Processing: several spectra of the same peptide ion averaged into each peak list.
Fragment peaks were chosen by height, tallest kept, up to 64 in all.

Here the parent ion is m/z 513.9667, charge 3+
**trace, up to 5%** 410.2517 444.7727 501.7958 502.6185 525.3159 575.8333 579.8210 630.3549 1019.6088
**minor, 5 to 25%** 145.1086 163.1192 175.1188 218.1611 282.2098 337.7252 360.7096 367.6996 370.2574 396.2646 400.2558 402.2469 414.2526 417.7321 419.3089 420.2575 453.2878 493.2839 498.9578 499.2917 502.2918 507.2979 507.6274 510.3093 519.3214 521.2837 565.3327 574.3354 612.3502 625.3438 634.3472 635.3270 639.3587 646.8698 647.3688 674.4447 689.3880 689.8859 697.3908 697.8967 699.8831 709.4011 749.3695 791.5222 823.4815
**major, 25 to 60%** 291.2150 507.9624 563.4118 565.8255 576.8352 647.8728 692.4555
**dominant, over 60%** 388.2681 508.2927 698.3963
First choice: [+144.1021]-TFQNNVEK[+144.1021]K[+144.1021] - very high, 99%
Modifications: an iTRAQ 4-plex tag on the N-terminus, an iTRAQ 4-plex tag on K8 and an iTRAQ 4-plex tag on K9 | Molecular formula: C60[13C]9H114N17[15N]3O19 | Explained intensity: 49% | Cleavages seen: 8 of 8
Labelled peaks:
ion	m/z
cleaved tag	145.1086
a1	218.1611
y2^2+	282.2098
y1	291.2150
y3-18^2+	337.7252
y4^2+	396.2646
int EK[+144.1021]	402.2469
y5-17^2+	444.7727
y5^2+	453.2878
a3	493.2839
y6-17^2+	501.7958
p-18^3+	507.9624
p-17^3+	508.2927
y6^2+	510.3093
b3	521.2837
y2	563.4118
y7-18^2+	565.3327
y7-17^2+	565.8255
y7^2+	574.3354
b8^2+	625.3438
b4	635.3270
y8-17^2+	639.3587
y8^2+	647.8728
y3-18	674.4447
y3	692.4555
b5	749.3695
y4	791.5222
y6	1019.6088

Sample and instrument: The biological material was derived from Plasmodium falciparum. The experiment used HCD for fragmentation.